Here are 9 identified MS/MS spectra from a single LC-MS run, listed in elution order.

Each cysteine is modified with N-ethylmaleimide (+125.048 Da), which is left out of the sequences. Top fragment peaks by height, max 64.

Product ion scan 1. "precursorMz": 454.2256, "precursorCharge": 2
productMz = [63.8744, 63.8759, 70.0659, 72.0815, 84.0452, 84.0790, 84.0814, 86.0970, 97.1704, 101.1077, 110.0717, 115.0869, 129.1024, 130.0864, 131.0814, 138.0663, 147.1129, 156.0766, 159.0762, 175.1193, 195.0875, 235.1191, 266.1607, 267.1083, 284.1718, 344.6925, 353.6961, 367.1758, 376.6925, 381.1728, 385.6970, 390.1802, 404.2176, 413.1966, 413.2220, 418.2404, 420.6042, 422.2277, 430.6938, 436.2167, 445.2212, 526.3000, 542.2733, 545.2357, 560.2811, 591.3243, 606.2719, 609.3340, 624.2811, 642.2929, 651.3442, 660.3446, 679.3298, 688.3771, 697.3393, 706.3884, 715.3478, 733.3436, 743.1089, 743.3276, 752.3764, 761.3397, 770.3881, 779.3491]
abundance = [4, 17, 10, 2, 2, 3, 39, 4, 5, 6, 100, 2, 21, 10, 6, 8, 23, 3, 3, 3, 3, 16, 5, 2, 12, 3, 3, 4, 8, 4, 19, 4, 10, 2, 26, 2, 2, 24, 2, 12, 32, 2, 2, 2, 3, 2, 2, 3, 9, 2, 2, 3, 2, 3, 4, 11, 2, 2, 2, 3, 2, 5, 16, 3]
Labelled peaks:
* 147.1129 = y1
* 284.1718 = y2
* 526.3000 = y4
* 770.3881 = y6
* 385.6970 = y6^2
* 235.1191 = b2
* 624.2811 = b5
* 761.3397 = b6
* 381.1728 = b6^2
* 129.1024 = y1-H2O
* 130.0864 = y1-NH3
* 266.1607 = y2-H2O
* 609.3340 = y5-CH4SO
* 706.3884 = y6-CH4SO
* 752.3764 = y6-H2O
* 353.6961 = y6-CH4SO^2
* 376.6925 = y6-H2O^2
* 560.2811 = b5-CH4SO
* 606.2719 = b5-H2O
* 697.3393 = b6-CH4SO
* 743.3276 = b6-H2O
* 733.3436 = a6
* 422.2277 = precursor-CH4SO^2
* 445.2212 = precursor-H2O^2
* 267.1083 = internal EH
* 70.0659 = immonium P
* 84.0452 = immonium E-H2O
* 84.0814 = immonium K-NH3
* 86.0970 = immonium L/I
* 101.1077 = immonium K
* 110.0717 = immonium H
Sequences that fit: {"HPM[Oxidation]LEHK": "firm, 99%"}

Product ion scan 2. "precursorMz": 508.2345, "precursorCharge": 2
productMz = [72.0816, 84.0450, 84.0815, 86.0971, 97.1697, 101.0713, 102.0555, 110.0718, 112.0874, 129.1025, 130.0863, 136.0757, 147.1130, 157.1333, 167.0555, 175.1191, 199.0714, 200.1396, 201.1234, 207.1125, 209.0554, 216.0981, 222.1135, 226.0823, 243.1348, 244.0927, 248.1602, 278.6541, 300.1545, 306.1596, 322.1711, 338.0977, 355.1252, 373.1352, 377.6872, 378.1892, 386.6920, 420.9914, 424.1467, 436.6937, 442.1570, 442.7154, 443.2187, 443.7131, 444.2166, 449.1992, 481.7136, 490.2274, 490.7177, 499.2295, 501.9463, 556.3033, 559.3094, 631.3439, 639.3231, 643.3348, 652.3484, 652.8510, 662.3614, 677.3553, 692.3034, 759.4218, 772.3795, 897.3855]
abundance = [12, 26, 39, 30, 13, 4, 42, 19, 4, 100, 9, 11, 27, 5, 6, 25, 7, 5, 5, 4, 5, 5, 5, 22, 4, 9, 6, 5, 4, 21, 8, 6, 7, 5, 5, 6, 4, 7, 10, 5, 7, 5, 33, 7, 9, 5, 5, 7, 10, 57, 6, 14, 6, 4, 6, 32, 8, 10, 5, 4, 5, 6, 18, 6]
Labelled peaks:
* 175.1191 = y1
* 306.1596 = y2
* 443.2187 = y3
* 556.3033 = y4
* 278.6541 = y4^2
* 643.3348 = y5
* 322.1711 = y5^2
* 772.3795 = y6
* 386.6920 = y6^2
* 443.7131 = y7^2
* 244.0927 = b2
* 373.1352 = b3
* 377.6872 = y6-H2O^2
* 226.0823 = b2-H2O
* 355.1252 = b3-H2O
* 442.1570 = b4-H2O
* 692.3034 = b6-H2O
* 102.0555 = a1
* 216.0981 = a2
* 499.2295 = precursor-H2O^2
* 201.1234 = internal SL
* 84.0450 = immonium E-H2O
* 86.0971 = immonium L/I
* 110.0718 = immonium H
* 112.0874 = immonium R-NH3
Sequences that fit: {"ENESLHMR": "firm, 99%"}

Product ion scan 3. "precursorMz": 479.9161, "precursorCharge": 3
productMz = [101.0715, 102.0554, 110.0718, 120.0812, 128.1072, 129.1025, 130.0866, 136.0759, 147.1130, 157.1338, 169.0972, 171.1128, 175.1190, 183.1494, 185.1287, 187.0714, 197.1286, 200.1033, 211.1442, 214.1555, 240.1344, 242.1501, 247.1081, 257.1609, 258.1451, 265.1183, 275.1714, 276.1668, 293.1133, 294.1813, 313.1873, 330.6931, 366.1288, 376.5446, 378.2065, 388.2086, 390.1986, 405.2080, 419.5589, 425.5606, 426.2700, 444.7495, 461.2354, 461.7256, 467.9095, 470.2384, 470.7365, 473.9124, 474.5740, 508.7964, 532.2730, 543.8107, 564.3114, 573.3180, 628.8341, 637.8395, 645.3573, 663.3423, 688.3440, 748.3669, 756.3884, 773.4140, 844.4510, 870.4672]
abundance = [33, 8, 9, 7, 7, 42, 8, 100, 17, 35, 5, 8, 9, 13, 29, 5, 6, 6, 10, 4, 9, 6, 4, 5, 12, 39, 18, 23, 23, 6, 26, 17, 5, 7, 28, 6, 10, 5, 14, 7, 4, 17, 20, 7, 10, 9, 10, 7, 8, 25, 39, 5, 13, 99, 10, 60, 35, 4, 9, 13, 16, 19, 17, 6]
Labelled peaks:
* 175.1190 = y1
* 276.1668 = y2
* 405.2080 = y3
* 330.6931 = y5^2
* 388.2086 = y6^2
* 444.7495 = y7^2
* 508.7964 = y8^2
* 573.3180 = y9^2
* 637.8395 = y10^2
* 425.5606 = y10^3
* 293.1133 = b2
* 564.3114 = y9-H2O^2
* 628.8341 = y10-H2O^2
* 265.1183 = a2
* 473.9124 = precursor-H2O^3
* 240.1344 = internal EK-H2O
* 258.1451 = internal EK
* 102.0554 = immonium E
* 136.0759 = immonium Y
Sequences that fit: {"YEEKIDRVETR": "firm, 99%"}

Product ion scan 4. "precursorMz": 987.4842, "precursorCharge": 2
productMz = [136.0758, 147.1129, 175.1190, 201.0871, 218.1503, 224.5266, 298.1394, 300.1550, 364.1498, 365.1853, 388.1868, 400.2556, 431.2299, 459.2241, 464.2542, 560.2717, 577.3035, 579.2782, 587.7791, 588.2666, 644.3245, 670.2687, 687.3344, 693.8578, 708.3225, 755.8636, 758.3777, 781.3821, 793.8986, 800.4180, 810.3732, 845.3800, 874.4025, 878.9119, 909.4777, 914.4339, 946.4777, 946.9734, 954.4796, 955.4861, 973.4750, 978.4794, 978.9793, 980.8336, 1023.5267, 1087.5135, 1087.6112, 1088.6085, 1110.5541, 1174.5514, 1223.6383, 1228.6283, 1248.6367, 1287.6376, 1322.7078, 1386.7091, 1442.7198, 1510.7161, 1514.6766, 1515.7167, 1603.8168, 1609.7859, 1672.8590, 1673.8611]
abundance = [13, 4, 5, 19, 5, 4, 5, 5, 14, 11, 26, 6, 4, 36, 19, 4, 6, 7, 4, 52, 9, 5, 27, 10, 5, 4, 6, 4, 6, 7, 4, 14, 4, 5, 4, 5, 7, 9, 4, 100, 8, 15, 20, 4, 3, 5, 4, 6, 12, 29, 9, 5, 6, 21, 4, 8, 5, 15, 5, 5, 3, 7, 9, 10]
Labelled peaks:
* 147.1129 = y1
* 218.1503 = y2
* 365.1853 = y3
* 464.2542 = y4
* 579.2782 = y5
* 708.3225 = y6
* 845.3800 = y7
* 973.4750 = y8
* 1087.5135 = y9
* 1174.5514 = y10
* 587.7791 = y10^2
* 1287.6376 = y11
* 644.3245 = y11^2
* 1386.7091 = y12
* 693.8578 = y12^2
* 758.3777 = y13^2
* 793.8986 = y14^2
* 388.1868 = b3
* 459.2241 = b4
* 588.2666 = b5
* 687.3344 = b6
* 800.4180 = b7
* 1510.7161 = b13
* 755.8636 = b13^2
* 1609.7859 = b14
* 878.9119 = b15^2
* 914.4339 = b16^2
* 400.2556 = y4-CH4SO
* 781.3821 = y7-CH4SO
* 909.4777 = y8-CH4SO
* 1023.5267 = y9-CH4SO
* 1110.5541 = y10-CH4SO
* 1223.6383 = y11-CH4SO
* 1322.7078 = y12-CH4SO
* 1248.6367 = b11-H2O
* 431.2299 = a4
* 560.2717 = a5
* 955.4861 = precursor-CH4SO^2
* 978.4794 = precursor-H2O^2
* 978.9793 = precursor-NH3^2
* 201.0871 = internal AE
* 300.1550 = internal AEV
* 364.1498 = internal YAE
* 136.0758 = immonium Y
Sequences that fit: {"[Gln->pyro-Glu]-QLYAEVISNKHEDVM[Oxidation]AK": "firm, 99%"}

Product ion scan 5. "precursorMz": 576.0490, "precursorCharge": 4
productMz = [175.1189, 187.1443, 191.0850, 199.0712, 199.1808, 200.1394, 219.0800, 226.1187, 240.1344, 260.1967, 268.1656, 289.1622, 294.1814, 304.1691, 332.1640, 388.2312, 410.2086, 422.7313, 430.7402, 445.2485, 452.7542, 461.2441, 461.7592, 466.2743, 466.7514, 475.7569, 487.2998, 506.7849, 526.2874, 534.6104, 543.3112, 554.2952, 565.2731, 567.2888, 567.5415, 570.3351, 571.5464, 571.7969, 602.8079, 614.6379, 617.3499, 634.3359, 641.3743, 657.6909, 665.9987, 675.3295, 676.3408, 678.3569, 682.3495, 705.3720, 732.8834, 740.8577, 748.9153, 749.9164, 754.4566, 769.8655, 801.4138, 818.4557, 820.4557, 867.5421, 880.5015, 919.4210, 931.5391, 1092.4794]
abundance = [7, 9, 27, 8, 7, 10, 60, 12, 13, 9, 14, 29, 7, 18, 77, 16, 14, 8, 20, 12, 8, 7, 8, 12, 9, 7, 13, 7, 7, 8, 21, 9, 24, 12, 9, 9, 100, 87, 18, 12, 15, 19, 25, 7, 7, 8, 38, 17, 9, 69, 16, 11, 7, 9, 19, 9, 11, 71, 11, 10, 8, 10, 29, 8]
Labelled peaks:
* 260.1967 = y2
* 187.1443 = y3^2
* 617.3499 = y5
* 430.7402 = y7^2
* 602.8079 = y11^2
* 676.3408 = y12^2
* 732.8834 = y13^2
* 801.4138 = y14^2
* 534.6104 = y14^3
* 657.6909 = y17^3
* 475.7569 = b8^2
* 199.0712 = b2-H2O
* 554.2952 = b5-H2O
* 682.3495 = b6-H2O
* 410.2086 = b7-H2O^2
* 466.7514 = b8-H2O^2
* 769.8655 = b14-H2O^2
* 571.5464 = precursor-H2O^4
* 571.7969 = precursor-NH3^4
Sequences that fit: {"ESNKLQHLFSAGEDKDEILK": "good, 90%"}

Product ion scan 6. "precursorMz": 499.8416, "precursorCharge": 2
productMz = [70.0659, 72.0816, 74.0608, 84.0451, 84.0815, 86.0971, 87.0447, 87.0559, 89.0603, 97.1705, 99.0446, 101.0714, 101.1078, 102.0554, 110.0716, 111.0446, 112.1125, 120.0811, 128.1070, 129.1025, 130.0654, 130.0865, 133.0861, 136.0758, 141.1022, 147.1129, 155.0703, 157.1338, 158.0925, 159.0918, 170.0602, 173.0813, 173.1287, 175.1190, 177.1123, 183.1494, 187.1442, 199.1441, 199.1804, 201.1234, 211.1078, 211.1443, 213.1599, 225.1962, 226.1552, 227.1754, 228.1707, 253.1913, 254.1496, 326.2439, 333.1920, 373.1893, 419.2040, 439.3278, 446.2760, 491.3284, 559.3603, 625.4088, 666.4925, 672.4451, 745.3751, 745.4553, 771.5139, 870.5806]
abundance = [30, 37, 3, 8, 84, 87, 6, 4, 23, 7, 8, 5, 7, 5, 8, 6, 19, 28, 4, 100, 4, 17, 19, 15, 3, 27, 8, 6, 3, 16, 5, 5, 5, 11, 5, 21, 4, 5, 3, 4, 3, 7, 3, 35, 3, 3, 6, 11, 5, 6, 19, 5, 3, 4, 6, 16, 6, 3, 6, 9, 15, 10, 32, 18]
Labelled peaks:
* 147.1129 = y1
* 333.1920 = y2
* 446.2760 = y3
* 559.3603 = y4
* 672.4451 = y5
* 771.5139 = y6
* 870.5806 = y7
* 228.1707 = b2
* 666.4925 = b6
* 129.1025 = y1-H2O
* 130.0865 = y1-NH3
* 211.1443 = b2-NH3
* 101.1078 = a1
* 491.3284 = precursor-NH3^2
* 326.2439 = internal VLL
* 439.3278 = internal VLLL
* 72.0816 = immonium V
* 84.0815 = immonium K-NH3
* 86.0971 = immonium L/I
* 159.0918 = immonium W
Sequences that fit: {"KVVLLLWK": "firm, 99%"}

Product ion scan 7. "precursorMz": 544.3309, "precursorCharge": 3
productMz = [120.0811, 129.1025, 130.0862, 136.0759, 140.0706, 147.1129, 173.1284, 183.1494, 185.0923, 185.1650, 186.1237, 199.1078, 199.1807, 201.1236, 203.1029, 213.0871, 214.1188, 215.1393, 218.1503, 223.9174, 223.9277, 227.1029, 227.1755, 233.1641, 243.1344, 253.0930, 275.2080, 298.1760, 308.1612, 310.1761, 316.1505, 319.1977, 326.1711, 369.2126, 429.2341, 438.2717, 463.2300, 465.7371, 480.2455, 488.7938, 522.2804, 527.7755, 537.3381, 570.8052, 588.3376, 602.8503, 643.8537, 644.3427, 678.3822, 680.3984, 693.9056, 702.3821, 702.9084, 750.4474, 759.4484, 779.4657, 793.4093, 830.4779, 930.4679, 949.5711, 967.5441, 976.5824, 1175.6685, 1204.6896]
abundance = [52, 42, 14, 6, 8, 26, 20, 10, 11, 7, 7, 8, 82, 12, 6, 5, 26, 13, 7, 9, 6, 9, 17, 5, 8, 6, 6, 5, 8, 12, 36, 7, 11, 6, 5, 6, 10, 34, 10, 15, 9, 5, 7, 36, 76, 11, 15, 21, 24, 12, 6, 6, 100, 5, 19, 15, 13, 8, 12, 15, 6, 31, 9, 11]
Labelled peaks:
* 147.1129 = y1
* 275.2080 = y2
* 438.2717 = y3
* 537.3381 = y4
* 976.5824 = y8
* 488.7938 = y8^2
* 1204.6896 = y10
* 602.8503 = y10^2
* 702.9084 = y12^2
* 759.4484 = y13^2
* 227.1755 = b2
* 129.1025 = y1-H2O
* 130.0862 = y1-NH3
* 693.9056 = y12-H2O^2
* 750.4474 = y13-H2O^2
* 199.1807 = a2
* 316.1505 = internal SLD
* 326.1711 = internal DLP
* 429.2341 = internal ISLD
* 702.3821 = internal PVKDVY
* 136.0759 = immonium Y
Sequences that fit: {"IISLDLPVKDVYKK": "firm, 99%"}
Likely also present: GGVLEPEGIVEIKYK [z=3] - b3 214.1188, y2 310.1761, y5 680.3984, y6 779.4657, y8 949.5711, y10 1175.6685

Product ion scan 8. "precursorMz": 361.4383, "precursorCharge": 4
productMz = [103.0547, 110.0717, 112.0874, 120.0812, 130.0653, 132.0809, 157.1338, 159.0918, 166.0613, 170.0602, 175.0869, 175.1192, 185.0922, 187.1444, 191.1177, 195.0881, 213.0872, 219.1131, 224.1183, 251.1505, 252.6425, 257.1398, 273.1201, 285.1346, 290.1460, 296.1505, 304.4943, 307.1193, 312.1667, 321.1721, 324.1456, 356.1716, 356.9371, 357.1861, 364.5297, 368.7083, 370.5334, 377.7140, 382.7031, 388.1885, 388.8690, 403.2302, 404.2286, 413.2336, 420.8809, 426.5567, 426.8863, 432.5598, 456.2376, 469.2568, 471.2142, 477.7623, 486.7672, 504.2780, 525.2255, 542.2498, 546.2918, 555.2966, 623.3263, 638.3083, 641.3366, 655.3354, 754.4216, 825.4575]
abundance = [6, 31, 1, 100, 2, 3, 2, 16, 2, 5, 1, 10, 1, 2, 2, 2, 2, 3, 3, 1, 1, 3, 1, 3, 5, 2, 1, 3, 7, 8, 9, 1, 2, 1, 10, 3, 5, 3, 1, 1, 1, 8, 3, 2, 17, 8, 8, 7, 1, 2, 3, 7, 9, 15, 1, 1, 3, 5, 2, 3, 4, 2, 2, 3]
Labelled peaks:
* 175.1192 = y1
* 290.1460 = y2
* 403.2302 = y3
* 504.2780 = y4
* 252.6425 = y4^2
* 641.3366 = y5
* 321.1721 = y5^2
* 754.4216 = y6
* 377.7140 = y6^2
* 825.4575 = y7
* 413.2336 = y7^2
* 486.7672 = y8^2
* 555.2966 = y9^2
* 370.5334 = y9^3
* 432.5598 = y10^3
* 471.2142 = b3
* 273.1201 = y2-NH3
* 623.3263 = y5-H2O
* 312.1667 = y5-H2O^2
* 368.7083 = y6-H2O^2
* 404.2286 = y7-H2O^2
* 477.7623 = y8-H2O^2
* 546.2918 = y9-H2O^2
* 356.9371 = precursor-H2O^4
* 357.1861 = precursor-NH3^4
* 191.1177 = internal FA-CO
* 219.1131 = internal FA
* 251.1505 = internal LH
* 257.1398 = internal HF-CO
* 285.1346 = internal HF
* 296.1505 = internal WH-CO
* 324.1456 = internal WH
* 356.1716 = internal HFA
* 469.2568 = internal HFAL
* 542.2498 = internal WHFA
* 110.0717 = immonium H
* 112.0874 = immonium R-NH3
* 120.0812 = immonium F
* 159.0918 = immonium W
Sequences that fit: {"FWHFALHTLDR": "firm, 99%"}

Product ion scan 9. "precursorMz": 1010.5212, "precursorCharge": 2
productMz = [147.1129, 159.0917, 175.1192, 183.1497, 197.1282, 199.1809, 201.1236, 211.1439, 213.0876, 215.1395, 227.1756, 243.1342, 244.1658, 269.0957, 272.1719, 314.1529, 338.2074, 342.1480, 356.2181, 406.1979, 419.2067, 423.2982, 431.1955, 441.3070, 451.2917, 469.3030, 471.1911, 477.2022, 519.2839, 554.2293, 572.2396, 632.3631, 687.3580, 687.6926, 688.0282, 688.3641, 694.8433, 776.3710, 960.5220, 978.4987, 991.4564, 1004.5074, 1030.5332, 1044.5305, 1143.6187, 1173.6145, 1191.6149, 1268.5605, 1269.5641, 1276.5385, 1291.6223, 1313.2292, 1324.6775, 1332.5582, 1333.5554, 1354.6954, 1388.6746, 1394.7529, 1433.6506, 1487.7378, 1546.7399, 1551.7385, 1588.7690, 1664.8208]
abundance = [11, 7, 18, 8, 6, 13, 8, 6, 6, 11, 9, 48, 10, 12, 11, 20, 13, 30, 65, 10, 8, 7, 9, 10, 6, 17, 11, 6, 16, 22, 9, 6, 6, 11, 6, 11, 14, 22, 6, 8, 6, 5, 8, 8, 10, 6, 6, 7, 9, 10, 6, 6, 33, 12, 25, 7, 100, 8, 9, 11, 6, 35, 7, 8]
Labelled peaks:
* 175.1192 = y1
* 272.1719 = y2
* 419.2067 = y3
* 960.5220 = y8
* 1291.6223 = y11
* 1388.6746 = y12
* 694.8433 = y12^2
* 1551.7385 = y13
* 776.3710 = y13^2
* 1664.8208 = y14
* 243.1342 = b2
* 356.2181 = b3
* 469.3030 = b4
* 632.3631 = b5
* 1324.6775 = y12-CH4SO
* 1487.7378 = y13-CH4SO
* 338.2074 = b3-H2O
* 451.2917 = b4-H2O
* 215.1395 = a2
* 441.3070 = a4
* 199.1809 = internal LL-CO
* 227.1756 = internal LL
* 477.2022 = internal YPTD
Sequences that fit: {"ELLIYPTDDVSEIIM[Oxidation]PR": "firm, 99%"}

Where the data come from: The sample originates from Drosophila melanogaster. Conditions of this sample: strain: S2R+; material: cells; genotype: control knockdown (lacZ dsRNA). Proteins were digested with trypsin. Recorded with HCD fragmentation (instrument: Q Exactive Plus).